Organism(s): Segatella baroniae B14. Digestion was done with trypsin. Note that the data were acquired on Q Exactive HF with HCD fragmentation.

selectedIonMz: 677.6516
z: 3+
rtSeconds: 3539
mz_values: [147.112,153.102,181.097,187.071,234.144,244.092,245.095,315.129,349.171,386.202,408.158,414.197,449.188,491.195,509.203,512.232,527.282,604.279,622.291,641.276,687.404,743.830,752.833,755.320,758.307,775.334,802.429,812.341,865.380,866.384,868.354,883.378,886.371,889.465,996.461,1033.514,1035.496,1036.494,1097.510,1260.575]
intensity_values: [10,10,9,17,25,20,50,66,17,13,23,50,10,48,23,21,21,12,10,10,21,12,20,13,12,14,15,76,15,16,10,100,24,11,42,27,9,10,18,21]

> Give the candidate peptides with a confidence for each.
ADQVIPM(+15.99)YTIAGNEYDSK
Confidence: confident
Runners-up: none

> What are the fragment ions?
147.112  y1
234.144  y2
349.171  y3
512.232  y4
641.276  y5
755.320  y6
812.341  y7
883.378  y8
996.461  y9
1097.510  y10
1260.575  y11
752.833  y13²⁺
187.071  b2
315.129  b3
414.197  b4
527.282  b5
743.830  y13-H2O²⁺
386.202  a4
244.092  int DQ
245.095  int PM(+15.99)
408.158  int PM(+15.99)Y
509.203  int PM(+15.99)YT
622.291  int PM(+15.99)YTI

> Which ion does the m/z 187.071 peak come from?
The annotation at m/z 187.071 is b2, which stands for the first 2 residues (AD), charge 1+.